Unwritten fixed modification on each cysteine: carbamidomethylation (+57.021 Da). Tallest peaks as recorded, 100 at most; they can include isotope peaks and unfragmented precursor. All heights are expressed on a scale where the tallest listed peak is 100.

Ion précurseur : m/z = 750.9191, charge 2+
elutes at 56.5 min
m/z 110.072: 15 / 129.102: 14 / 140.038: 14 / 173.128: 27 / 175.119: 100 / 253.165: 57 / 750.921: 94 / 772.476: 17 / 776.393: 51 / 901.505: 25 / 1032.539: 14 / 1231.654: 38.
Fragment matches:
ion	m/z
y(1) +R	175.119
y(8)	772.476
y(9) +E	901.505
y(10) +M	1032.539
y(12) +AQ	1231.654
b(2)-NH3	253.165
precursor++	750.921
Putative peptide: LRAQMEGLLGSGLR
Est. probability: 90%
Molecular formula: C63H113N21O19S; Observed mass: 1499.824 Da

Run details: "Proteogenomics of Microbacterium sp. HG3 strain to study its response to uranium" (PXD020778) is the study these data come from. Sample species: Microbacterium sp. Experimental condition: strain: HG3. The proteins had been digested by trypsin. Instrument for these spectra: Q Exactive HF.